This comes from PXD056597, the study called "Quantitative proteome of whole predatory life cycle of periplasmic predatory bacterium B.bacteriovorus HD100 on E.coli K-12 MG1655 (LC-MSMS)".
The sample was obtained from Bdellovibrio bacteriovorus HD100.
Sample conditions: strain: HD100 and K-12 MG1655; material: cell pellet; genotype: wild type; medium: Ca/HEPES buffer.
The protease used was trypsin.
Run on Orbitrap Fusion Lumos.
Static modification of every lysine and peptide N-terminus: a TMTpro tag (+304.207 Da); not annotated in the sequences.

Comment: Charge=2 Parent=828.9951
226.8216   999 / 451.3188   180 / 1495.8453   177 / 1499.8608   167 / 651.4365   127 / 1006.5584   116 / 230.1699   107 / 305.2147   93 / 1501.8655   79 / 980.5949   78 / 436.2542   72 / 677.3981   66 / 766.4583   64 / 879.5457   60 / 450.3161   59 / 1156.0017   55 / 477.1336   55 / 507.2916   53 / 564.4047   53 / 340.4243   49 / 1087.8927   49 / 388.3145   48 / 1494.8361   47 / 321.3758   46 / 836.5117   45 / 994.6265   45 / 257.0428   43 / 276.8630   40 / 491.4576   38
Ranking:
* MAGLTLDSLK (confident, 99%)
Precursor error: -1.3 ppm; Matched intensity: 31%; Bond coverage: 8 of 9; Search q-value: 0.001; Source protein: Transketolase-like pyrimidine-binding domain-containing protein (Bd3475, Q6MHR5); Species: Bdellovibrio bacteriovorus; Measured neutral mass: 1655.976 Da
Assigned peaks: 451.3188: y1, 651.4365: y3, 1006.5584: b7, 305.2147: intact tag, 980.5949: y6, 436.2542: b1, 677.3981: b4, 766.4583: y4, 879.5457: y5, 507.2916: b2, 564.4047: y2